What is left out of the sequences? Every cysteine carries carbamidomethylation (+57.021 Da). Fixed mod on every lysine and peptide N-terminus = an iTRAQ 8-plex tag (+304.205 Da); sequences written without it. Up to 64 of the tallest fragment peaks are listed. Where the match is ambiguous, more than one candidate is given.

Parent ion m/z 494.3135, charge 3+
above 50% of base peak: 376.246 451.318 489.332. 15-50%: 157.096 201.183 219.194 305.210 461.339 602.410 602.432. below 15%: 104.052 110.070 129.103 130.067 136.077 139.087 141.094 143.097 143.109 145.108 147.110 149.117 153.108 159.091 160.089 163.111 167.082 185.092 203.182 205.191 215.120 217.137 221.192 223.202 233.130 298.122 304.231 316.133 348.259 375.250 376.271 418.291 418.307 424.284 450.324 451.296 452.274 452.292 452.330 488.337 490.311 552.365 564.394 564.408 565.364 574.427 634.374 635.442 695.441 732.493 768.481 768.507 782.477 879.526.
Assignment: ALLPSMIK [very strong, 99%]
Precursor error: -8.2 ppm
Protein match: Dehydrogenase/reductase SDR family member 7B (DHRS7B, A0ABI7Y798)
Species: Felis catus
Observed mass: 1479.919 Da
Fragment annotation: 376.246 b1+, 489.332 b2+, 451.318 y1+, 602.410 b3+, 305.210 tag ion, 461.339 a2+, 157.096 int PS-CO, 185.092 int PS, 782.477 y4+, 348.259 a1+, 167.082 int PS-H2O, 574.427 a3+, 695.441 y3+, 564.408 y2+, 298.122 int PSM-H2O, 316.133 int PSM, 879.526 y5+, 104.052 imm M, 768.481 b5-H2O+

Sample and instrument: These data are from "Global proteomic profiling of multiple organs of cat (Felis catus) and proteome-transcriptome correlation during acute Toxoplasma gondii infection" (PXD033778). Sample species: Felis catus. Experimental condition: time: 7 days post-infection. Enzyme: trypsin. MS used: TripleTOF 5600.